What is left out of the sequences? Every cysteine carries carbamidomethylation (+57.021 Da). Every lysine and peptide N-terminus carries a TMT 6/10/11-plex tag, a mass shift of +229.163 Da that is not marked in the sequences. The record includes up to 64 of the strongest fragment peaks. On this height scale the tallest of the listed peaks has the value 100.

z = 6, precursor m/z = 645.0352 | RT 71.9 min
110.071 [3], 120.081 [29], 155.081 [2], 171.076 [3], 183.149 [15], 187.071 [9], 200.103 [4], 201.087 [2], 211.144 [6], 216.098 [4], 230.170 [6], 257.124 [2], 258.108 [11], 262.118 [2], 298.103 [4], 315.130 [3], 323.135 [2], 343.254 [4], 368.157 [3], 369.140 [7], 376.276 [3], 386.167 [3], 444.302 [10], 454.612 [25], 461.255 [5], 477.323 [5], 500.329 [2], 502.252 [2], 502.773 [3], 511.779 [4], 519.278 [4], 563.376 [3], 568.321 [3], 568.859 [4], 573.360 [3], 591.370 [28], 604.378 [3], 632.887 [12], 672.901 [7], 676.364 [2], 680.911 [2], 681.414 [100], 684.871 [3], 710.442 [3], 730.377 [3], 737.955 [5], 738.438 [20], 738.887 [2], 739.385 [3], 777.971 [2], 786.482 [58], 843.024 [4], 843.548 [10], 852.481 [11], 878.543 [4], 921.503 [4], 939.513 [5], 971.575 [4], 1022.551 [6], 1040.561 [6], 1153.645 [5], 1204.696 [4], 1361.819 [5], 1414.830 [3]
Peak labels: y11^2 = 681.414, y13^2 = 786.482, imm F = 120.081, b3 = 591.370, y11^3 = 454.612, b4 = 738.438, internal LP-CO = 183.149, y10^2 = 632.887, internal GEA = 258.108, b5 = 852.481, y6 = 843.548, b2 = 444.302, internal GE = 187.071, y11-NH3^2 = 672.901, b7 = 1040.561, tag ion = 230.170, b7-H2O = 1022.551, internal LP = 211.144, y12^2 = 737.955, b8 = 1153.645, y11 = 1361.819, y2 = 477.323, b6 = 939.513, y17^2 = 971.575, y14^2 = 843.024, b6-H2O = 921.503, internal AQ = 200.103, y15^2 = 878.543, internal PGAHR = 519.278, y8^2 = 568.859, internal NT = 216.098, b1 = 343.254, y1 = 376.276, internal AQGE = 386.167, a3 = 563.376, b3-H2O = 573.360, y9^2 = 604.378, a4 = 710.442, internal QGE = 315.130, imm H = 110.071, internal EA = 201.087, y7^2 = 500.329, y13-NH3^2 = 777.971, internal FN = 262.118, internal PG = 155.081, internal AQG = 257.124
Proposed sequence: LTFFNSTLNTSGLVAQGEALPIPGAHRPGLVTK 99%
Elemental formula: C170[13C]8H288N44[15N]2O49
Matched intensity: 89%
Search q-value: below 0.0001
Precursor neutral mass: 3864.168 Da

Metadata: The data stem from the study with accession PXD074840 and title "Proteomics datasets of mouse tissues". The sample was sourced from Mus musculus. Conditions of this sample: strain: C57BL/6N; sex: male and female mixed in TMT set. Cleavage enzyme: trypsin. The peptide ions were fragmented by HCD; the mass spectrometer was Orbitrap Exploris 240.